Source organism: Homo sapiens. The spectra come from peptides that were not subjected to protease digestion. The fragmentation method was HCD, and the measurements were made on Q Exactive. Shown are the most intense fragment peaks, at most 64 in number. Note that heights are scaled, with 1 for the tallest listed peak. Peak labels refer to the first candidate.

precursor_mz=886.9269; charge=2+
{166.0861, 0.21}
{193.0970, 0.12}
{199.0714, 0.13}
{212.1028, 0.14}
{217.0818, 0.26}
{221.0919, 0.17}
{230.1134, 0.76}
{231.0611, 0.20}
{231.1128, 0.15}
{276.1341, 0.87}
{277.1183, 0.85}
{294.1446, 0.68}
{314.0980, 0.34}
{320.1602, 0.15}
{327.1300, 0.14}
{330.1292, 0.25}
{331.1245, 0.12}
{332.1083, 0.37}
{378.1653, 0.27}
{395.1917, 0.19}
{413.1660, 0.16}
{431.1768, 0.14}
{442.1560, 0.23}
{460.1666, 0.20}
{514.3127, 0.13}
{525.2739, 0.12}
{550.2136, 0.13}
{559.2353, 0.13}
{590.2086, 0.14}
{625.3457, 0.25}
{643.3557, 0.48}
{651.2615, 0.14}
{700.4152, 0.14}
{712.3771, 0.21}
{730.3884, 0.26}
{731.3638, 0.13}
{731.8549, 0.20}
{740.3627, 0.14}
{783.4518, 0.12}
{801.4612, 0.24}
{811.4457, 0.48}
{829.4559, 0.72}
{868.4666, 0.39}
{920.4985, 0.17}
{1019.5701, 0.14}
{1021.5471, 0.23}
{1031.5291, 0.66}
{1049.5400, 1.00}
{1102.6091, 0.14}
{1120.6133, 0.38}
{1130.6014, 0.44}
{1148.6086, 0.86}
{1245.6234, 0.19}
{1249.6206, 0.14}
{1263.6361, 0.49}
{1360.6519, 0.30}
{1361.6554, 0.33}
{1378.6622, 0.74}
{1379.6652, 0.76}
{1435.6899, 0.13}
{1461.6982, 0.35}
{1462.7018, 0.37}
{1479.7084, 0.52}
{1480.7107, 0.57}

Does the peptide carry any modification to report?
Modifications to report: none.

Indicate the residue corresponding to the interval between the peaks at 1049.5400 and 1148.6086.
Gap: 99.0686 | Match: valine (V) | Residue mass: 99.0684

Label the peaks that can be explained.
166.0861 is y1 | 193.0970 is int GY-CO | 199.0714 is int DT-H2O | 212.1028 is int TQ-H2O | 217.0818 is int DT | 221.0919 is int GY | 230.1134 is int TQ | 231.0611 is int DD | 276.1341 is y2-H2O | 277.1183 is y2-NH3 | 294.1446 is y2 | 314.0980 is int DDT-H2O | 320.1602 is int VGY | 330.1292 is int VDD | 332.1083 is int DDT | 378.1653 is y3-NH3 | 395.1917 is y3 | 431.1768 is int VDDT | 460.1666 is int DDTQ | 514.3127 is int PRFI | 525.2739 is b9++ | 625.3457 is b5-H2O | 643.3557 is b5 | 700.4152 is int PRFISV | 712.3771 is b6-H2O | 730.3884 is b6 | 740.3627 is b13++ | 801.4612 is a7 | 811.4457 is b7-H2O | 829.4559 is b7 | 868.4666 is b8-H2O | 1021.5471 is a9 | 1031.5291 is b9-H2O | 1049.5400 is b9 | 1120.6133 is a10 | 1130.6014 is b10-H2O | 1148.6086 is b10 | 1245.6234 is b11-H2O | 1263.6361 is b11 | 1360.6519 is b12-H2O | 1361.6554 is b12-H2O iso1 | 1378.6622 is b12 | 1379.6652 is b12 iso1 | 1461.6982 is b13-H2O | 1462.7018 is b13-H2O iso1 | 1479.7084 is b13 | 1480.7107 is b13 iso1

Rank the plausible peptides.
EPRFISVGYVDDTQF
Est. probability: 99%

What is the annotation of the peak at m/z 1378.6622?
mz=1378.6622; ion=b12; description=the first 12 residues (EPRFISVGYVDD), charge 1+

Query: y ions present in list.
y1, y2 and y3.

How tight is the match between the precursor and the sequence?
The computed m/z is 886.9281; the error is therefore -1.4 ppm.